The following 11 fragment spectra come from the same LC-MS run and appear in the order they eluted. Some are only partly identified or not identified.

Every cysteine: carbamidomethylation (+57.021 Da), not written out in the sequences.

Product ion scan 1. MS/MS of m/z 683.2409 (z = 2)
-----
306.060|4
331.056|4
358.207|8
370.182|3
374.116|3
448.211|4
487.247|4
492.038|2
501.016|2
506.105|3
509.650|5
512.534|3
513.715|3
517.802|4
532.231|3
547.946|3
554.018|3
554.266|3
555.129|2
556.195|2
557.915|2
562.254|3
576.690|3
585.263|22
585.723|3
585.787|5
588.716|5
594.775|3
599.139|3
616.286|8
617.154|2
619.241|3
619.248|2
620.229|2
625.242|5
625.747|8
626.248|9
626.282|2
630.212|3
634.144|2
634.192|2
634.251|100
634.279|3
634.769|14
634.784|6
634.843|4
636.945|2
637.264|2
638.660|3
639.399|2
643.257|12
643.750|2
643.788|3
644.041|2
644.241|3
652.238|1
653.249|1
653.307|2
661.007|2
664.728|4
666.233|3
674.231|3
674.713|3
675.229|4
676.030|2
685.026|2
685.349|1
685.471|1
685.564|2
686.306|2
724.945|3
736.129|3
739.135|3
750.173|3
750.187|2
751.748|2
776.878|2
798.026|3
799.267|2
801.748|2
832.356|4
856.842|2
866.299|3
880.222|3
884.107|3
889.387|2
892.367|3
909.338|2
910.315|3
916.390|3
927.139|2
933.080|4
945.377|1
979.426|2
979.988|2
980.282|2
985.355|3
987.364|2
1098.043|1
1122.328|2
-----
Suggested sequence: RGS[Phospho]SS[Phospho]DEEGGPK - favoured, 65%; alternatively RGSS[Phospho]S[Phospho]DEEGGPK - outside chance, 25%; alternatively RGS[Phospho]S[Phospho]SDEEGGPK - outside chance, 10%
The peaks do not settle the modification site.
Matched peaks under the best match: 358.207 y4 | 370.182 b4-H3PO4 | 487.247 y5 | 556.195 y11-H3PO4^2+ | 576.690 y10^2+ | 616.286 y6 | 617.154 b5-H2O | 634.251 parent-H3PO4^2+ | 674.231 parent-H2O^2+ | 674.713 parent-NH3^2+ | 750.187 b6 | 985.355 y9 | 1122.328 b10

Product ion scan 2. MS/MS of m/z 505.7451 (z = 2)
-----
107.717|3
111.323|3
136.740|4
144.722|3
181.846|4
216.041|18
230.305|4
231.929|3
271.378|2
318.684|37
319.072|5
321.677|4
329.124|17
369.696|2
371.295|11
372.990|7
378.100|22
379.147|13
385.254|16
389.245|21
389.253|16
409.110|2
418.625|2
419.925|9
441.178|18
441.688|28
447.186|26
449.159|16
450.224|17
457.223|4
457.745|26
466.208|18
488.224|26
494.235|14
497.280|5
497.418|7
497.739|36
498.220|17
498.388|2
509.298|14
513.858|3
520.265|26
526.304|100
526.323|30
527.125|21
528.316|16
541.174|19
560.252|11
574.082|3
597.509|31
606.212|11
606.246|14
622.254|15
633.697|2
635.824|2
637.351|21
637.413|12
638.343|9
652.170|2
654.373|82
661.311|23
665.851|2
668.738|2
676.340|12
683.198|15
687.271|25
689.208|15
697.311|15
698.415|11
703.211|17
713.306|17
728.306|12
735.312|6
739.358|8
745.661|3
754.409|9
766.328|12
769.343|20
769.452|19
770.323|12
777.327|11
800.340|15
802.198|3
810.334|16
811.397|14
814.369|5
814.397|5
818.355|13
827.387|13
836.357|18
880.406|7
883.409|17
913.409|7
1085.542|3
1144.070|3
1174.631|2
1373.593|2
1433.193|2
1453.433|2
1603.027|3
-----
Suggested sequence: Y[Phospho]IQHLTR - probable, 95%
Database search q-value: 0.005
Matched peaks: 216.041 a1 | 318.684 y5-H2O^2+ | 329.124 a2 | 389.253 y3 | 526.304 y4 | 637.351 y5-NH3 | 654.373 y5 | 735.312 b5 | 818.355 b6-H2O | 836.357 b6

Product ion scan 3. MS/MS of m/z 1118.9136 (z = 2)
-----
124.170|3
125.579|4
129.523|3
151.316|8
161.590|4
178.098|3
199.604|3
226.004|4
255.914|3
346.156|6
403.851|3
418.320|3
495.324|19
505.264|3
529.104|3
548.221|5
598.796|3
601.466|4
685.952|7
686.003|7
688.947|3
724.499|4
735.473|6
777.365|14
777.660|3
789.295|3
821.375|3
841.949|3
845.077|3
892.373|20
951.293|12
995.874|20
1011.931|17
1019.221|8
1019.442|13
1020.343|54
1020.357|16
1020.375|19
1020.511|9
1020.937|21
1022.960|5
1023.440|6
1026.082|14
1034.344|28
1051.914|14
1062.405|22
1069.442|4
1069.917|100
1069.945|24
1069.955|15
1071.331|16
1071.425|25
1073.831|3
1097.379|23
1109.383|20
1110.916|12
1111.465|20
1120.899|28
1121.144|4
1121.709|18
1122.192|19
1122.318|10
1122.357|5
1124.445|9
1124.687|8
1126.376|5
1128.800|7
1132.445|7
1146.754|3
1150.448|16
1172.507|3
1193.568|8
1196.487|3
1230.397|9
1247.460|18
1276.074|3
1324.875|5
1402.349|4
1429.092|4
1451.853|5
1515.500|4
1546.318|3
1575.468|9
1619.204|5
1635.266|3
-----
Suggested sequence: AKPVVS[Phospho]DDDS[Phospho]EEEQEEDR - probable, 90%
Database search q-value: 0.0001
Matched peaks: 495.324 b5 | 548.221 y4 | 777.365 b7 | 892.373 b8 | 1069.917 parent-H3PO4^2+ | 1132.445 y9-H3PO4 | 1230.397 y9 | 1247.460 y10-H3PO4 | 1575.468 y12

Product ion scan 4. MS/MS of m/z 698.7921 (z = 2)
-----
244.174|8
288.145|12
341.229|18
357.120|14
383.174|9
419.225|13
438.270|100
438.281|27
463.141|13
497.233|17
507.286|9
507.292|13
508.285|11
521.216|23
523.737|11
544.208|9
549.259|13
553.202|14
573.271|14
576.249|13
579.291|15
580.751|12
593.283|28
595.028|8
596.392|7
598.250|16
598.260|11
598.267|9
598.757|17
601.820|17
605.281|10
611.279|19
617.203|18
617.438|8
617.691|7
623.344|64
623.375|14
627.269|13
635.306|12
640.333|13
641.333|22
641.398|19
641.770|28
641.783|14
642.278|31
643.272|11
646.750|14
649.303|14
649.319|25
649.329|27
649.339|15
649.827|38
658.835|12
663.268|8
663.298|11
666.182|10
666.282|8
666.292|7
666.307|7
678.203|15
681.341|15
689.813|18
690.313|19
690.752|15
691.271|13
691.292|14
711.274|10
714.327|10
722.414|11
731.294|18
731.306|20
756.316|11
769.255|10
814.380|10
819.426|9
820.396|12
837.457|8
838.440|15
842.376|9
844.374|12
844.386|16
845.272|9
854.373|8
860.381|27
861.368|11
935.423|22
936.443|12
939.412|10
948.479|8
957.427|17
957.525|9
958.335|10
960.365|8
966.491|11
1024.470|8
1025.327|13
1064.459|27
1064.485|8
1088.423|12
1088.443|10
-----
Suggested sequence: RSENEDIY[Phospho]YK - favoured, 75%; alternatively RSENEDIYY[Phospho]K - outside chance, 10%
The peaks do not settle the modification site.
Matched peaks under the best match: 544.208 b8^2+ | 553.202 y3 | 598.260 b5-H2O | 666.292 y4 | 731.294 b6 | 844.374 b7

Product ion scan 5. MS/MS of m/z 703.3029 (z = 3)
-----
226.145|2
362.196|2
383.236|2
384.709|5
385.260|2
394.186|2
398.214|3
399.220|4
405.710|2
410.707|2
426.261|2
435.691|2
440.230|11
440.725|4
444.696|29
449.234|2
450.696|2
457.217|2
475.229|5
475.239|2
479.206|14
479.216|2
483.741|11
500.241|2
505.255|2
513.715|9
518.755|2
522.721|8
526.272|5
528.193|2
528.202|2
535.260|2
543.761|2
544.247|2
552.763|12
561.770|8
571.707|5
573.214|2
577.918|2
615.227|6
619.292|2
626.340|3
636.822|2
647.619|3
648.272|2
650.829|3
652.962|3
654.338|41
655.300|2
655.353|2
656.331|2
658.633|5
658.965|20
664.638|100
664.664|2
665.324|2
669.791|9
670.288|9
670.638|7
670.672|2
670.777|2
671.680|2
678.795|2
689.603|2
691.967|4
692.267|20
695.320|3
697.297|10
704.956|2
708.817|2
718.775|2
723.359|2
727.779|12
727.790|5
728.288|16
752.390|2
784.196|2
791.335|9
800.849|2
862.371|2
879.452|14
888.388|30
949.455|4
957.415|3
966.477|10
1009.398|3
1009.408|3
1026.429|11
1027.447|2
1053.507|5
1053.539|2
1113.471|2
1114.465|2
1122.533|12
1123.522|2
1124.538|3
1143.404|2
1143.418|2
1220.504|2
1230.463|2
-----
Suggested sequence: FIHQQPQSSS[Phospho]PVY[Phospho]GSSAK - secure, 99%
Matched peaks: 398.214 b3 | 435.691 y8-H2O^2+ | 440.230 b7^2+ | 444.696 y8^2+ | 449.234 y5 | 475.229 b8-NH3^2+ | 479.206 y9-H3PO4^2+ | 483.741 b8^2+ | 518.755 b9-NH3^2+ | 522.721 y10-H3PO4^2+ | 526.272 b4 | 528.193 y9^2+ | 561.770 b10-H3PO4^2+ | 571.707 y10^2+ | 615.227 y11^2+ | 626.340 a5 | 654.338 b5 | 670.638 parent-H3PO4^3+ | 678.795 y13-H3PO4^2+ | 692.267 y6 | 697.297 parent-H2O^3+ | 708.817 b12^2+ | 718.775 y13-H2O^2+ | 727.779 y13^2+ | 791.335 y7 | 879.452 b7 | 888.388 y8 | 949.455 b8-NH3 | 957.415 y9-H3PO4 | 966.477 b8 | 1053.507 b9 | 1122.533 b10-H3PO4 | 1220.504 b10

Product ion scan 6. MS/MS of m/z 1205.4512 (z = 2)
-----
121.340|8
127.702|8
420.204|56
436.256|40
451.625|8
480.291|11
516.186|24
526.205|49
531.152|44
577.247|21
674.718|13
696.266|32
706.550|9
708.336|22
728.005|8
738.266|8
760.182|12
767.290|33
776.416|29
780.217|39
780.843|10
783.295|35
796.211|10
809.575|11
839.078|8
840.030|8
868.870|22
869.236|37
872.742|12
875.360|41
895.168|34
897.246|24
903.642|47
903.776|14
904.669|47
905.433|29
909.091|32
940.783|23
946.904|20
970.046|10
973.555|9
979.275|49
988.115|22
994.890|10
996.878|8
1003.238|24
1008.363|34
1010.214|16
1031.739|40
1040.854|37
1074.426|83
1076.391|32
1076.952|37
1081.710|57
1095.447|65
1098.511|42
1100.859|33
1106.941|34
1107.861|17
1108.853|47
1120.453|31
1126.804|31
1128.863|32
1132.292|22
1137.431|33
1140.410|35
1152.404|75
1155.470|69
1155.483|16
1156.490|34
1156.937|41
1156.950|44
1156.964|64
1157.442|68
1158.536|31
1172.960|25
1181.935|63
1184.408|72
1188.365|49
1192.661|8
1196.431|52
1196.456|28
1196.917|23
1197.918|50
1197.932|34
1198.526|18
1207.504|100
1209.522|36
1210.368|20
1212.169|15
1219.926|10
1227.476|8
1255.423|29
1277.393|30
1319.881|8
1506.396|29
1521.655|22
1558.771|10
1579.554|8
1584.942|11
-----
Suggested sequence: GSDYSWSY[Phospho]QTPPSSPSSSSS[Phospho]R - outside chance, 25%; alternatively GSDYSWSY[Phospho]QTPPSSPSSS[Phospho]SSR - outside chance, 10%; alternatively GSDYSWSY[Phospho]QTPPSSPSSSS[Phospho]SR - outside chance, 10%; alternatively GSDYSWSY[Phospho]QTPPSS[Phospho]PSSSSSR - outside chance, 10%; alternatively something else - uncertain, 45%
The peaks do not settle the modification site.
Matched peaks under the best match: 516.186 y4 | 696.266 b6 | 783.295 b7 | 1155.470 y11 | 1158.536 y12-H3PO4 | 1196.456 parent-H2O^2+ | 1196.917 parent-NH3^2+ | 1255.423 b10

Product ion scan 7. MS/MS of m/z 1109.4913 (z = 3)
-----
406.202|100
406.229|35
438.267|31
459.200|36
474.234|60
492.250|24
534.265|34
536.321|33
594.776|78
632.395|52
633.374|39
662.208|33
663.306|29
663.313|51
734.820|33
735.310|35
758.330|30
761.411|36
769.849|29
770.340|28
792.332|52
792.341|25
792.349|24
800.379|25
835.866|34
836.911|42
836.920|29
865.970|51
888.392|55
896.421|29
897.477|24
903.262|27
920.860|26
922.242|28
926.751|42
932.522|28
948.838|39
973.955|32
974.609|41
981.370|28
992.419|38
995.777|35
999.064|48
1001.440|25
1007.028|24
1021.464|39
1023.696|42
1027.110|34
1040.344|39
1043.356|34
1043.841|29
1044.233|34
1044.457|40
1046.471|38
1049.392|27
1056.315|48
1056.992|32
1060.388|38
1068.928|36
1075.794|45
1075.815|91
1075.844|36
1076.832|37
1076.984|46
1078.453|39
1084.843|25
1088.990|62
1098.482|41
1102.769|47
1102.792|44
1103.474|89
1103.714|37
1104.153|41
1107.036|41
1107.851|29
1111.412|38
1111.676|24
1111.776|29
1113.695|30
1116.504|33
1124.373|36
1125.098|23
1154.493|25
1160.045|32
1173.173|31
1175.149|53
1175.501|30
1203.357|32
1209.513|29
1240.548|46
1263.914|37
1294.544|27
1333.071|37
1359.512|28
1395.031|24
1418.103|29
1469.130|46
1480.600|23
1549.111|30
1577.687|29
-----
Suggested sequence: AAFTTPDHAPLS[Phospho]PQSSVASSGSEQTEEQGSSR - favoured, 65%; alternatively AAFTTPDHAPLSPQSSVASS[Phospho]GSEQTEEQGSSR - outside chance, 5%; alternatively AAFTTPDHAPLSPQSSVAS[Phospho]SGSEQTEEQGSSR - outside chance, 5%; alternatively something else - outside chance, 25%
The peaks do not settle the modification site.
Matched peaks under the best match: 406.202 y4 | 474.234 b5-H2O | 492.250 b5 | 534.265 y5 | 663.306 y6 | 734.820 y14^2+ | 770.340 y15^2+ | 792.349 y7 | 835.866 b16-H2O^2+ | 1021.464 y9 | 1076.832 parent-H3PO4^3+ | 1088.990 b22^2+ | 1103.474 parent-H2O^3+ | 1294.544 y12 | 1418.103 y27^2+

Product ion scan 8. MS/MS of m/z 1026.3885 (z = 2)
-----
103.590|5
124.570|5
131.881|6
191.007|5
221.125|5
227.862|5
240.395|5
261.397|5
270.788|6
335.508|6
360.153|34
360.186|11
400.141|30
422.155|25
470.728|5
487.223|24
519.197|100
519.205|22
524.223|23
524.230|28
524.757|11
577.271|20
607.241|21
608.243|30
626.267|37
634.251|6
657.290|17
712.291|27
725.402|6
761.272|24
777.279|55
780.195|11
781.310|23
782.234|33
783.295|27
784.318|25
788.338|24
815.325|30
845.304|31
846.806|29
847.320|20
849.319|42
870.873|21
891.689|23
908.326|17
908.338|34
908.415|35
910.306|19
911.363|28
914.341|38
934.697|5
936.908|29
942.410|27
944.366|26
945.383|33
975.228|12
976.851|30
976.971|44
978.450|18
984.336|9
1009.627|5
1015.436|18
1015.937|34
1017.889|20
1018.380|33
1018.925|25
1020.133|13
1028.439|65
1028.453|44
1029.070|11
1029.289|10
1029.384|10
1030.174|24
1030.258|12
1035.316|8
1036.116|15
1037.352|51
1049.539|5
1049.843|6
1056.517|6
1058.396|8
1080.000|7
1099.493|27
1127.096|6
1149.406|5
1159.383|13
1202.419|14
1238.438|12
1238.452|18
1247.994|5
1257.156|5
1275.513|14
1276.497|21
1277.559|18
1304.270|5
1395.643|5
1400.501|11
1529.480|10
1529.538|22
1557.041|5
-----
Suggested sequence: VMEYEYEAEMEETY[Phospho]R - secure, 99%
Matched peaks: 360.153 b3 | 422.155 internal EYE | 519.197 y3 | 634.251 b5-H2O | 777.279 y5 | 815.325 b6 | 846.806 y12^2+ | 908.326 y6 | 944.366 b7 | 976.851 y14^2+ | 1017.889 parent-NH3^2+ | 1037.352 y7 | 1400.501 y10 | 1529.538 y11

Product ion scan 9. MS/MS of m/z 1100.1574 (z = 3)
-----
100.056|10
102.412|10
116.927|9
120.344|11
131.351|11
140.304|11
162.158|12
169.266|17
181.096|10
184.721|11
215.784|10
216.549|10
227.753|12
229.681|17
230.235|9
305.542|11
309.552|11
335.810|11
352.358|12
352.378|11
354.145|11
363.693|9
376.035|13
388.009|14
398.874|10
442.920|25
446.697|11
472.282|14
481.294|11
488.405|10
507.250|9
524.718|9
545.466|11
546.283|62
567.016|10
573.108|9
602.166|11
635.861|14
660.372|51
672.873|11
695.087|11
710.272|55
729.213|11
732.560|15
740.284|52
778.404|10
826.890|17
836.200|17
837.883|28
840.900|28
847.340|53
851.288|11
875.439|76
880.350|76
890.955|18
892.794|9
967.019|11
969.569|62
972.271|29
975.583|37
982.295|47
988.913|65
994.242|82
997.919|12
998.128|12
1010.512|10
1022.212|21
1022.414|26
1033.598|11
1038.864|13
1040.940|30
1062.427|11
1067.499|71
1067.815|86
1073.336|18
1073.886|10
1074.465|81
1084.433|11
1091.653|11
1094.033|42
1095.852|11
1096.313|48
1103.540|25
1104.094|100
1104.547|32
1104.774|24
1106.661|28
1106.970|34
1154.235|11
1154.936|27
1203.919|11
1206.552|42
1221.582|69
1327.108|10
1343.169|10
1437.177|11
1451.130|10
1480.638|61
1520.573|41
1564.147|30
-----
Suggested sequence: LPELDPRGS[Phospho]DEENLDSETSASTESLLEER - uncertain, 55%; alternatively something else - uncertain, 45%
Matched peaks: 546.283 y4 | 875.439 y7 | 988.913 b17^2+ | 1067.499 parent-H3PO4^3+ | 1221.582 y11

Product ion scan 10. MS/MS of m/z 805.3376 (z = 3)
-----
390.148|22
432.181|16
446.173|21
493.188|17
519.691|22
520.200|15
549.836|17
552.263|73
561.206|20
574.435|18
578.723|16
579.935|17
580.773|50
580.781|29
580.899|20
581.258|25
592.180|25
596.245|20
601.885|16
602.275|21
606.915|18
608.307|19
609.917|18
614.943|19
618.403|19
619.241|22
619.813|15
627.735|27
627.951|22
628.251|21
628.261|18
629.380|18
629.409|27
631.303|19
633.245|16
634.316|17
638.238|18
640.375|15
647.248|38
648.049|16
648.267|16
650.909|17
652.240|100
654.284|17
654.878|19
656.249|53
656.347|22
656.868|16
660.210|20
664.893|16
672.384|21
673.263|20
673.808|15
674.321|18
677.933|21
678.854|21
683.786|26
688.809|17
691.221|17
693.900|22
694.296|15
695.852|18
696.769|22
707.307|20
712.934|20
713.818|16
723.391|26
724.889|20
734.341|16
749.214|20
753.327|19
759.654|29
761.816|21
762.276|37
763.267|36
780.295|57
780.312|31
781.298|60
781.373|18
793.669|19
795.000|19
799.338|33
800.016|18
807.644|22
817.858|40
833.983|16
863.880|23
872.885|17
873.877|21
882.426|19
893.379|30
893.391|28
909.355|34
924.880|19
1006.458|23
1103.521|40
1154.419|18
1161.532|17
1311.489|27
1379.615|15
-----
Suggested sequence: GRDDCGTFEDTGPLLQFDY[Phospho]K - secure, 99%
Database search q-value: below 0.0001
Matched peaks: 390.148 y2 | 446.173 b8-H2O^2+ | 493.188 internal TFED | 519.691 b9^2+ | 552.263 y8^2+ | 580.773 y9^2+ | 627.735 b11^2+ | 631.303 y10^2+ | 647.248 b12-H2O^2+ | 652.240 y4 | 656.249 b12^2+ | 688.809 y11^2+ | 753.327 y12^2+ | 762.276 b7 | 763.267 y5-NH3 | 780.295 y5 | 799.338 parent-H2O^3+ | 817.858 b15^2+ | 872.885 b16-H2O^2+ | 893.379 y6 | 909.355 b8 | 1006.458 y7 | 1103.521 y8 | 1311.489 b12

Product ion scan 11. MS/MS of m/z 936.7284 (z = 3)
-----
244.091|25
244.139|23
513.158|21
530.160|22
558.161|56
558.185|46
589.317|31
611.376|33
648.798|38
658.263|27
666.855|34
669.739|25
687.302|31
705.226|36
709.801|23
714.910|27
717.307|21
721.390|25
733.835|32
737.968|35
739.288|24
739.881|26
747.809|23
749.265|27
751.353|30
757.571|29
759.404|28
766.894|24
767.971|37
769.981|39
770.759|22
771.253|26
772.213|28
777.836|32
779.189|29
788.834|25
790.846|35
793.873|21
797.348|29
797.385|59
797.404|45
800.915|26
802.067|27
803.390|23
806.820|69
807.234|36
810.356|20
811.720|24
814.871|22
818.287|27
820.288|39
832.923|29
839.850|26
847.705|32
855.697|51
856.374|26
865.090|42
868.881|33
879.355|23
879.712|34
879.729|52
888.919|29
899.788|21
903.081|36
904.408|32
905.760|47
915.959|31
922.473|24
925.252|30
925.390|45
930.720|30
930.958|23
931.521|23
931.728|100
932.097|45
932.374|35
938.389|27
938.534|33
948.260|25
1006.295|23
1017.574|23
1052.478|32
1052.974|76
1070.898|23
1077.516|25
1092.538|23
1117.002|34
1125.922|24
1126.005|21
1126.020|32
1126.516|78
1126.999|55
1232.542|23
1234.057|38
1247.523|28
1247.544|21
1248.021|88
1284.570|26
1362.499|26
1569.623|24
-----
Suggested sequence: DGAAY[Phospho]FY[Phospho]GPIFIHPEETEHEPTK - probable, 90%
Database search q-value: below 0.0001
Matched peaks: 244.091 b3 | 558.161 b5 | 705.226 b6 | 797.385 y13^2+ | 806.820 b13^2+ | 855.697 y20^3+ | 930.720 parent-H2O^3+ | 930.958 y16^2+ | 948.260 b7 | 1052.478 y17^2+ | 1052.974 y17^2+ iso1 | 1117.002 y18-H2O^2+ | 1126.005 y18^2+ | 1247.523 y19^2+ | 1362.499 b11

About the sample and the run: Source species: Homo sapiens. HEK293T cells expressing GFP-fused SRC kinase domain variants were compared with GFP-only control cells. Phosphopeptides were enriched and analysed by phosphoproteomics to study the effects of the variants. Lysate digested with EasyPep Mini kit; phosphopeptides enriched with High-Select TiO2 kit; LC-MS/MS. Recorded for this sample: strain: HEK293T; material: cell lysate; extract: TiO2 phosphopeptide enrichment. Proteins were cut into peptides with trypsin.